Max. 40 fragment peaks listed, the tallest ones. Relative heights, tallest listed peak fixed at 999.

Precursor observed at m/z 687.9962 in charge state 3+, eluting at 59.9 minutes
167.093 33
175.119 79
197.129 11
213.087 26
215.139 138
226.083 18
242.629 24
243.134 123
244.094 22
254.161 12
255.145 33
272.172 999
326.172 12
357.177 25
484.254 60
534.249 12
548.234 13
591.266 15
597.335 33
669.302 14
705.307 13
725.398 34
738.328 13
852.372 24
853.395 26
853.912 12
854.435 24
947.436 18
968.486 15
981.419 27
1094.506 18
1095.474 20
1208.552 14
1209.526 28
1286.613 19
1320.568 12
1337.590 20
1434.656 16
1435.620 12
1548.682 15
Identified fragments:
- y1 +R, 175.119
- y2 +P, 272.172
- y4 +PD, 484.254
- y4^2, 242.629
- y5 +L, 597.335
- y6 +Q, 725.398
- y7 +E, 854.435
- y8 +N, 968.486
- y11 +GNF, 1286.613
- y14^2 +PQH[+57.0215], 853.395
- b2 +LE, 243.134
- b3 +N, 357.177
- b8, 947.436
- b9 +F, 1094.506
- b10 +N, 1208.552
- b11 +E, 1337.590
- b11^2, 669.302
- y2-H2O, 254.161
- y2-NH3, 255.145
- b11-NH3, 1320.568
- a2, 215.139
- int. PD, 213.087
- int. EN-H2O, 226.083
- int. EN, 244.094
- int. LPD, 326.172
- int. PQH[+57.0215]GN, 591.266
- int. PQH[+57.0215]GNF, 738.328
Candidate: LENPQH[+57.0215]GNFNEQLPDPR
Certainty: leaning, 70%
Observed mass: 2060.967 Da

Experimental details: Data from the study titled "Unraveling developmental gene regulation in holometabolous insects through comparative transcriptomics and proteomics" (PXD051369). The sample was prepared from Bombyx mori. Experimental condition: material: whole animal; time: egg, freshly laid (white); stage: egg. Digestion of the proteins employed trypsin. Instrument: Orbitrap Exploris 480, HCD.